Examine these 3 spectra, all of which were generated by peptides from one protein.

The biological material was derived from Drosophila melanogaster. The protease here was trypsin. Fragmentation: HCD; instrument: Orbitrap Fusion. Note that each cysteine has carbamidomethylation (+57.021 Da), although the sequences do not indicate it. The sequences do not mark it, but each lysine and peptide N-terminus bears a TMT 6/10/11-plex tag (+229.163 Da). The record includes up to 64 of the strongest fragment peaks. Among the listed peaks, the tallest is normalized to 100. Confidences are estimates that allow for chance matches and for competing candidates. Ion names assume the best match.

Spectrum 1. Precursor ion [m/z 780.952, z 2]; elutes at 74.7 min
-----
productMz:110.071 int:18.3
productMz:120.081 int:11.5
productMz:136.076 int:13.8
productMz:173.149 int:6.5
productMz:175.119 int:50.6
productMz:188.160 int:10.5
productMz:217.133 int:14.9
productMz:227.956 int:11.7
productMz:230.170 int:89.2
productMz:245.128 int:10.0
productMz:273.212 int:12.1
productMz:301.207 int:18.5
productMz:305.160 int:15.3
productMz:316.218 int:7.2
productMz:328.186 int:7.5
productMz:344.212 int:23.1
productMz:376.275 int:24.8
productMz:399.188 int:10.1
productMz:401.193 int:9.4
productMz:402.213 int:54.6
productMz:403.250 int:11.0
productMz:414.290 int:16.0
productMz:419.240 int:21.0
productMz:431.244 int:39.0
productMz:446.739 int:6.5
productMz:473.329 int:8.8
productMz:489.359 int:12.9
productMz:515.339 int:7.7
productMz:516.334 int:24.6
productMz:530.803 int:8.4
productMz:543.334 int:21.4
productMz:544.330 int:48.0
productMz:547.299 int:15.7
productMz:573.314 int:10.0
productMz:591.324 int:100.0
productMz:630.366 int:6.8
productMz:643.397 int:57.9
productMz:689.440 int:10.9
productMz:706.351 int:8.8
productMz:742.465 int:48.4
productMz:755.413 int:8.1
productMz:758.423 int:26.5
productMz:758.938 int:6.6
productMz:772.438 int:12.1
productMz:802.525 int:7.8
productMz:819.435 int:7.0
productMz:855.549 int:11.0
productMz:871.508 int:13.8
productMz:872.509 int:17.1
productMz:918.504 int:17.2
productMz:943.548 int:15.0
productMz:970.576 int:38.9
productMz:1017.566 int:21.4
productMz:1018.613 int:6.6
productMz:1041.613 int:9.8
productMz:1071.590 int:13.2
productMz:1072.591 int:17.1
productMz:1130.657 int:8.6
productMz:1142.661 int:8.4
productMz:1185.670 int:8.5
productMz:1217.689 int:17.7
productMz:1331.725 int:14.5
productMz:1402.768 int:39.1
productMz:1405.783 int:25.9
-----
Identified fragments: 175.119 y1; 419.240 y3; 591.324 y5; 706.351 y6; 819.435 y7; 918.504 y8; 1017.566 y9; 1130.657 y10; 1217.689 y11; 344.212 b1; 431.244 b2; 544.330 b3; 643.397 b4; 742.465 b5; 855.549 b6; 970.576 b7; 1041.613 b8; 1142.661 b9; 305.160 y2-NH3; 402.213 y3-NH3; 573.314 y5-H2O; 316.218 a1; 403.250 a2; 516.334 a3; 772.438 p-NH3++; 217.133 internal PF-CO; 245.128 internal PF; 328.186 internal VID; 120.081 imm F; 230.170 cleaved tag
Rank 1: NSIVVIDATPFR 99%

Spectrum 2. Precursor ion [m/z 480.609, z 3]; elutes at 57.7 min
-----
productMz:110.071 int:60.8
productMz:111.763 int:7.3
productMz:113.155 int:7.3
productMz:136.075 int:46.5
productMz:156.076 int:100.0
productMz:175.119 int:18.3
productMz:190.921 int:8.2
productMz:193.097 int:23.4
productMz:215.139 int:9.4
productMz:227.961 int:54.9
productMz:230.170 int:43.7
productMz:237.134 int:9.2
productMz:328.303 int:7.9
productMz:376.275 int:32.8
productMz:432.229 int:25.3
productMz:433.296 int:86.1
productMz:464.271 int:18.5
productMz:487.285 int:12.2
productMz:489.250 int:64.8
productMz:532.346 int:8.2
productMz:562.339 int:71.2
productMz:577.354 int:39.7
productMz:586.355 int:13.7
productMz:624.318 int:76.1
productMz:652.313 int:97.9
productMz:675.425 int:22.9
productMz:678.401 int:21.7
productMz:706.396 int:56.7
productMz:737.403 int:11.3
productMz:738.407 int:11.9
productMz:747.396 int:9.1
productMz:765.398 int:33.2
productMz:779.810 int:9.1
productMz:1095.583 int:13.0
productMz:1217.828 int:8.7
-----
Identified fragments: 376.275 y1; 433.296 y2; 562.339 y3; 675.425 y4; 432.229 b2; 489.250 b3; 652.313 b4; 765.398 b5; 624.318 a4; 737.403 a5; 136.075 imm Y; 230.170 cleaved tag
Rank 1: SDGYILEGK 99%

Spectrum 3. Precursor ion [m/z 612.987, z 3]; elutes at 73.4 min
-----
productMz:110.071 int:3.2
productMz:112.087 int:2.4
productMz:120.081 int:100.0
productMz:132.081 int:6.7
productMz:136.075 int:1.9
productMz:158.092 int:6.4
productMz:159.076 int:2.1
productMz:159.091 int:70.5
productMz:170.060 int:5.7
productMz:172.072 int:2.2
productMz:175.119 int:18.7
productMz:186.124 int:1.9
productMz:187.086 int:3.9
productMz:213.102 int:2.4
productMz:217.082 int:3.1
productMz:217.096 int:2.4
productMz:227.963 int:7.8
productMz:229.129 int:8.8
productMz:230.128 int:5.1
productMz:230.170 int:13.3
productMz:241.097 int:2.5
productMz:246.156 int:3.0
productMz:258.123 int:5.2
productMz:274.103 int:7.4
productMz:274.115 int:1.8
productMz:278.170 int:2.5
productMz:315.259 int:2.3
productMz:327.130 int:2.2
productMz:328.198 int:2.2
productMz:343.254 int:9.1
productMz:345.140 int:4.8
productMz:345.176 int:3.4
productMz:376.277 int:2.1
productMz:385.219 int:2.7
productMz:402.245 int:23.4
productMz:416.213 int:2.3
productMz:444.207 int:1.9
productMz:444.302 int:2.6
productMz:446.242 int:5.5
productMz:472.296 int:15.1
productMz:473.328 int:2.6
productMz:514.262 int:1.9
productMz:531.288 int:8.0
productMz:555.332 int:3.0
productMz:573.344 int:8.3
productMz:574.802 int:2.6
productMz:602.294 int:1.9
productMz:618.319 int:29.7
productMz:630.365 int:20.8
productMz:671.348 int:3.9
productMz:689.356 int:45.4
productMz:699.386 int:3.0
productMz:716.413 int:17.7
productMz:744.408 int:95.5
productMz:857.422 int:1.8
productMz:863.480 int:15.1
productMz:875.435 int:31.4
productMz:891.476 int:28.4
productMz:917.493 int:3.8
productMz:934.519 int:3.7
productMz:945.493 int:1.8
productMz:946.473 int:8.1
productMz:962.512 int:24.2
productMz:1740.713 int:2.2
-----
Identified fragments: 175.119 y1; 246.156 y2; 402.245 y4; 531.288 y5; 618.319 y6; 689.356 y7; 875.435 y8; 946.473 y9; 343.254 b1; 472.296 b2; 573.344 b3; 630.365 b4; 744.408 b5; 891.476 b6; 962.512 b7; 158.092 y1-NH3; 229.129 y2-NH3; 328.198 y3-NH3; 385.219 y4-NH3; 514.262 y5-NH3; 671.348 y7-H2O; 857.422 y8-H2O; 555.332 b3-H2O; 945.493 b7-NH3; 315.259 a1; 444.302 a2; 716.413 a5; 863.480 a6; 934.519 a7; 159.076 internal TG; 172.072 internal GN; 217.082 internal SE; 230.128 internal AW-CO; 258.123 internal AW; 274.103 internal SEG; 345.140 internal ASEG; 112.087 imm R-NH3; 120.081 imm F; 159.091 imm W; 230.170 cleaved tag
Rank 1: LETGNFAWASEGVAR 99%

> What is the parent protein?
Small ribosomal subunit protein eS8 (RpS8, Q8MLY8).

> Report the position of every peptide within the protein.
LETGNFAWASEGVAR (60-74), NSIVVIDATPFR (99-110), SDGYILEGK (187-195).

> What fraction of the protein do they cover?
The protein has 208 residues and they cover 36 of them (17%).